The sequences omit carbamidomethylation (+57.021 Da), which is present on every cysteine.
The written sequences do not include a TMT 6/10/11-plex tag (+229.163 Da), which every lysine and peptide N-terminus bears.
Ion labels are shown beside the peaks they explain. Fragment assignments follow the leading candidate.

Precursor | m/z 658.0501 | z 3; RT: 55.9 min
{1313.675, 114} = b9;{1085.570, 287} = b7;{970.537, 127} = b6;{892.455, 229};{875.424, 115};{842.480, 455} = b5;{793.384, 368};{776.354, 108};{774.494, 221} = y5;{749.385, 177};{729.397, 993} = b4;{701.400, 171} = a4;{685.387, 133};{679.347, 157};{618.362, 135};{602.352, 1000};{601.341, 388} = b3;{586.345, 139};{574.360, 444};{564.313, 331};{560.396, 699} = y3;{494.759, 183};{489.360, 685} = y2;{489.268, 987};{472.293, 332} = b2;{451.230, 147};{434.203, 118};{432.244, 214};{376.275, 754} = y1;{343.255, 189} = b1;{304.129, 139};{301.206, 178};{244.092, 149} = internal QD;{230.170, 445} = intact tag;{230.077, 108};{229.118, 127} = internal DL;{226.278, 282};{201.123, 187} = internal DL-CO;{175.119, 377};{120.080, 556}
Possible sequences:
1. LEEQLQDLDVALK (confidence 0.99)
Elemental formula: C82[13C]8H152N18[15N]2O28; Calculated monoisotopic mass: 1971.1294 Da; Mass error: -0.5 ppm; Backbone bonds with an ion: 12 of 12; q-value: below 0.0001; Protein: Remodeling and spacing factor 1 (RSF1, Q96T23); Species: Homo sapiens; Neutral mass: 1971.128 Da; Stretches of unproven order: none

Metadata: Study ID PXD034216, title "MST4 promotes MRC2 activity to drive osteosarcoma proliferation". Organism: Homo sapiens. Sample details: strain: SaOS-2; material: osteosarcoma cells; tmt mix: MST4 overexpression and empty vector control, three replicates each. Protease for the digest: trypsin. Data were collected with HCD fragmentation on Orbitrap Fusion.